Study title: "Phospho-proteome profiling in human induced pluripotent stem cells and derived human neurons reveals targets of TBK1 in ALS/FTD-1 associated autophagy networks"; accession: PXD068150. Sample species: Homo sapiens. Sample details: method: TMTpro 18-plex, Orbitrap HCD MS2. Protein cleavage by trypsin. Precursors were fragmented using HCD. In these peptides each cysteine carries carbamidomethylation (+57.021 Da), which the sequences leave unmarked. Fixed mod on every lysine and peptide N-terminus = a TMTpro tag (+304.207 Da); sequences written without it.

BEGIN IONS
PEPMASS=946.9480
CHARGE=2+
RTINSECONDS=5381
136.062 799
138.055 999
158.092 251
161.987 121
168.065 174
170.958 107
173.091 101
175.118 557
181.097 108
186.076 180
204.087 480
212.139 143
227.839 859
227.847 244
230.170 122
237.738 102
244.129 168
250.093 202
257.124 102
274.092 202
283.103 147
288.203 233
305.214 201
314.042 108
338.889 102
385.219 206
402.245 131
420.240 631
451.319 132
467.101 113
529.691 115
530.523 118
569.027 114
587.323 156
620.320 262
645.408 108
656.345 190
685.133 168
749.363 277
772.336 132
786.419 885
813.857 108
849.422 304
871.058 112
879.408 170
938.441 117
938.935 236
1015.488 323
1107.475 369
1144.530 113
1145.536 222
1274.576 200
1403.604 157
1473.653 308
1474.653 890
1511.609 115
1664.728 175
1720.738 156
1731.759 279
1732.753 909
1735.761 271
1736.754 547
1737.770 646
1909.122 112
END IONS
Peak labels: 175.12 [y1 +R]; 288.20 [y2 +I]; 402.25 [y3 +N]; 587.32 [y5 +GQ]; 786.42 [y7 +QA]; 1015.49 [y10 +GGD]; 1144.53 [y11 +E]; 1473.65 [y14 +AEE]; 420.24 [b1 +D]; 620.32 [b3 +AE]; 749.36 [b4 +E]; 1107.48 [b8]; 158.09 [y1-NH3]; 385.22 [y3-NH3]; 938.44 [prec-NH3++]; 257.12 [int. QAG]; 305.21 [intact tag]; 938.94 [prec-NH3++ iso1]
Rank 1: DAEEEGGDQAGQNIR (confident)
Modifications: only the fixed ones | Explained intensity: 31% | Bonds covered: 9 of 14 | Order not fixed by the main ion series: A2-E3, G6-D8, Q9-A10, G11-Q12